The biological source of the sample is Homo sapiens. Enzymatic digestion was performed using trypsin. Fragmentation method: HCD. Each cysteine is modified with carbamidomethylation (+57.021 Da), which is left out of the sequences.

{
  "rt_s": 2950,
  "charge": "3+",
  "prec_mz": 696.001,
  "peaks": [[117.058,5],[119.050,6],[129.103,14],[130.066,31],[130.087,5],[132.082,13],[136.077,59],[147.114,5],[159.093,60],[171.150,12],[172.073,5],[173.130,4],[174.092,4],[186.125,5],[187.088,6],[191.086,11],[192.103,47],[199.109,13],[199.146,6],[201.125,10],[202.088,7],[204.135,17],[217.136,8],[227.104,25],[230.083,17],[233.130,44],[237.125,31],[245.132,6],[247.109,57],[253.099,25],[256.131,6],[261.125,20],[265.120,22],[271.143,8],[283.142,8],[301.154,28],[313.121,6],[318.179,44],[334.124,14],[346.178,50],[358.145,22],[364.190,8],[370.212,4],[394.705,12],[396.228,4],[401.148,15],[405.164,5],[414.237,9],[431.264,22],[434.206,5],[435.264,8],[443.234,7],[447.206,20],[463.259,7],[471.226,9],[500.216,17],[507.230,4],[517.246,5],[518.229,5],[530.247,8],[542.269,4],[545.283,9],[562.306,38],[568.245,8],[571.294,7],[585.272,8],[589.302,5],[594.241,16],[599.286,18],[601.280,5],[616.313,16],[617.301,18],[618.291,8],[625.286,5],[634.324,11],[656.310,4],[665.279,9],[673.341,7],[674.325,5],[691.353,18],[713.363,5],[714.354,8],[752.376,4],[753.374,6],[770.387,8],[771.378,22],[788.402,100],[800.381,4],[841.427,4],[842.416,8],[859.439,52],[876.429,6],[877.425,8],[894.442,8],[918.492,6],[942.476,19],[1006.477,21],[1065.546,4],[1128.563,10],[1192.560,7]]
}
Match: YTVVGNPYWM[Oxidation]APEMLNGK (very strong)
Modified residues: oxidation on M10; Elemental formula: C95H140N22O27S2; Calculated mass: 2084.9700 Da; Matched intensity: 75%; Taxon: Homo sapiens; Observed mass: 2084.981 Da
Annotation:
* 788.402 = y7
* 159.093 = imm(W)
* 136.077 = imm(Y)
* 247.109 = b2-H2O
* 859.439 = y8
* 346.178 = y6(2+)
* 318.179 = y3
* 233.130 = internal PY-CO
* 562.306 = y5
* 237.125 = a2
* 301.154 = y3-NH3
* 227.104 = internal PE
* 431.264 = y4
* 265.120 = b2
* 771.378 = y7-NH3
* 358.145 = internal PEM
* 1006.477 = y9
* 261.125 = internal PY
* 447.206 = internal PYW
* 942.476 = y9-CH4SO
* 617.301 = b6-NH3
* 691.353 = y6
* 204.135 = y2
* 594.241 = internal PYWM[Oxidation]
* 616.313 = b6-H2O
* 334.124 = internal WM[Oxidation]
* 129.103 = y1-H2O
* 199.109 = internal PE-CO
* 394.705 = y7(2+)
* 171.150 = internal VV-CO
* 634.324 = b6
* 1128.563 = y10-CH4SO
* 201.125 = internal TV
* 665.279 = internal PYWM[Oxidation]A
* 414.237 = y4-NH3
* 545.283 = y5-NH3
* 894.442 = b8
* 714.354 = b7-NH3
* 435.264 = a4
* 770.387 = y7-H2O
* 585.272 = internal PEMLN
* 271.143 = internal VGN
* 364.190 = b3
* 842.416 = y8-NH3
* 1192.560 = y10
* 673.341 = y6-H2O
* 463.259 = b4
* 876.429 = b8-H2O
* 245.132 = internal ML
* 199.146 = internal VV
* 674.325 = y6-NH3
* 713.363 = b7-H2O
* 147.114 = y1
* 186.125 = y2-H2O
* 130.087 = y1-NH3
* 172.073 = internal GN
* 405.164 = internal WM[Oxidation]A
* 370.212 = internal VVGN
* 841.427 = y8-H2O
* 173.130 = internal TV-CO